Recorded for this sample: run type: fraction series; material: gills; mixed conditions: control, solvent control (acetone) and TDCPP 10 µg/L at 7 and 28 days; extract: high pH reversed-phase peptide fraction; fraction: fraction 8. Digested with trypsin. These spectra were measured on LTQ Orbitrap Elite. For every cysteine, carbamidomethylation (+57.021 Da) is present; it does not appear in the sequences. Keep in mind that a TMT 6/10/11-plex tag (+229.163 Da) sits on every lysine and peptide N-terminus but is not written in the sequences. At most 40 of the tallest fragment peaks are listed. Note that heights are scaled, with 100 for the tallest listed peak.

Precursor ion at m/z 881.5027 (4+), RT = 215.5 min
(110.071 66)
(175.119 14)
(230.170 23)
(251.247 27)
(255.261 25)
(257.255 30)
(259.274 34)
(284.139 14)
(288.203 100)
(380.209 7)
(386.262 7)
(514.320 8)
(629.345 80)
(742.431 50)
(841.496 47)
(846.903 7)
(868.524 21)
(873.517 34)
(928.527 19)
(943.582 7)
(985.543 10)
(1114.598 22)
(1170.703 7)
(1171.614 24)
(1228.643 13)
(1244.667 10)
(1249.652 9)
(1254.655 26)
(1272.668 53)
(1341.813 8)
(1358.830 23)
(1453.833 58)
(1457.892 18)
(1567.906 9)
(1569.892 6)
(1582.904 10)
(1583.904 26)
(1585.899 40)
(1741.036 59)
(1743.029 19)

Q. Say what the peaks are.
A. 110.071 = imm(H), 175.119 = y1+, 230.170 = intact tag, 284.139 = int. PW, 288.203 = y2+, 386.262 = b2+, 514.320 = b3+, 629.345 = b4+, 742.431 = b5+, 841.496 = b6+, 868.524 = int. PWVQK, 873.517 = y7+, 928.527 = b7+, 985.543 = b8+, 1114.598 = b9+, 1171.614 = b10+, 1244.667 = a11+, 1254.655 = b11-H2O+, 1272.668 = b11+, 1341.813 = y9-NH3+, 1358.830 = y9+, 1457.892 = y10+, 1741.036 = y12+

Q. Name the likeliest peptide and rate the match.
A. GVQDIVSGEGTHFLIPWVQKPIIFDIR (confidence 99%)

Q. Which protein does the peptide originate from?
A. Prohibitin (MGAL_10B041228, A0A8B6G5S6), residues 42 to 68.

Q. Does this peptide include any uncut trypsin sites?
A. It has none.

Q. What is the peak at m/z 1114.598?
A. The annotation at m/z 1114.598 is b9+, which stands for the first 9 residues (GVQDIVSGE), charge 1+.